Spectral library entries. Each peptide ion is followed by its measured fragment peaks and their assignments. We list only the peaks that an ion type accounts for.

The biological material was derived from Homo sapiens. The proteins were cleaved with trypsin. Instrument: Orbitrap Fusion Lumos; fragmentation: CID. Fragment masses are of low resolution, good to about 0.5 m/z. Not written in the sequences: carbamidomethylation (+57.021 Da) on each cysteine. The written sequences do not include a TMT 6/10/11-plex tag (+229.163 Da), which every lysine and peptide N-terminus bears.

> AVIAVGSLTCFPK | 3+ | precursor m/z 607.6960
376.26   21 (y1)
461.83   23 (b8-H2O 2+)
470.86   21 (b8 2+)
473.30   100 (y2)
474.30   8 (y2 isotope)
512.28   20 (b9-H2O 2+)
521.35   41 (b9 2+)
584.35   5 (b4)
592.30   34 (b10-H2O 2+)
620.41   38 (y3)
621.33   9 (y3 isotope)
666.00   13 (b11-H2O 2+)
675.03   28 (b11 2+)
683.49   7 (b5)
723.33   11 (b12 2+)
780.43   20 (y4)
781.39   6 (y4 isotope)
881.50   11 (y5)
882.40   3 (y5 isotope)
940.53   7 (b8)
1041.56   5 (b9)
P(correct): 99%

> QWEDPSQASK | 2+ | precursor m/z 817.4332
330.21   3 (a1)
358.20   9 (b1)
376.16   3 (y1)
377.22   1 (y1 isotope)
463.29   6 (y2)
534.33   5 (y3)
544.22   5 (b2)
662.33   3 (y4)
673.34   15 (b3)
749.38   3 (y5)
788.29   99 (b4)
789.24   6 (b4 isotope)
808.48   11 (parent-H2O 2+)
828.50   2 (y6-H2O)
846.45   100 (y6)
847.44   5 (y6 isotope)
943.45   3 (y7-H2O)
961.52   12 (y7)
972.39   2 (b6)
1090.43   7 (y8)
1100.52   3 (b7)
1171.49   4 (b8)
1258.54   4 (b9)
1276.60   16 (y9)
P(correct): 99%

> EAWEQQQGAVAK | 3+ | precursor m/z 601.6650
376.32   33 (y1)
377.29   2 (y1 isotope)
401.87   2 (y6 2+)
447.34   73 (y2)
448.32   5 (y2 isotope)
465.82   2 (y7 2+)
501.23   5 (b6 2+)
546.41   30 (y3)
547.43   3 (y3 isotope)
556.47   5 (b7-H2O 2+)
565.39   17 (b7 2+)
593.83   22 (b8 2+)
617.43   6 (y4)
629.41   78 (b9 2+)
674.49   14 (y5)
675.47   2 (y5 isotope)
678.95   100 (b10 2+)
714.47   48 (b11 2+)
745.36   5 (b4)
802.43   2 (y6)
873.44   6 (b5)
874.43   1 (b5 isotope)
1001.44   4 (b6)
P(correct): 99%

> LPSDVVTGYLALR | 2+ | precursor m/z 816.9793
315.24   10 (a1)
343.25   21 (b1)
642.31   26 (b4)
645.87   3 (y12 2+)
692.52   6 (y6)
693.41   1 (y6 isotope)
741.41   4 (b5)
793.49   4 (y7)
807.92   5 (parent-H2O 2+)
840.53   3 (b6)
892.53   6 (y8)
941.53   2 (b7)
991.57   28 (y9)
992.38   3 (y9 isotope)
998.57   4 (b8)
1106.59   3 (y10)
1161.59   4 (b9)
1193.60   3 (y11)
1272.64   2 (y12-H2O)
1274.70   3 (b10)
1290.70   100 (y12)
1291.65   7 (y12 isotope)
1345.74   4 (b11)
1458.82   4 (b12)
P(correct): 99%

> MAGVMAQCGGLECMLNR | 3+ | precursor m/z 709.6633
272.11   10 (y2-NH3)
289.08   44 (y2)
402.21   30 (y3)
403.18   11 (y3 isotope)
525.63   42 (y9 2+)
533.24   27 (y4)
534.23   9 (y4 isotope)
539.98   100 (b8 2+)
568.47   17 (b9 2+)
588.37   52 (b4)
589.35   21 (b4 isotope)
596.69   60 (b10 2+)
605.55   68 (y10 2+)
653.25   29 (b11 2+)
669.49   28 (y11 2+)
693.25   84 (y5)
718.01   20 (b12 2+)
719.32   55 (b5)
790.38   36 (b6)
798.17   39 (b13 2+)
805.29   14 (y6-NH3)
822.35   84 (y6)
823.31   46 (y6 isotope)
863.81   43 (b14 2+)
918.43   53 (b7)
935.45   12 (y7)
992.42   11 (y8)
1049.36   35 (y9)
1078.39   11 (b8)
1192.40   26 (b10 or y10-NH3)
1209.39   13 (y10)
P(correct): 99%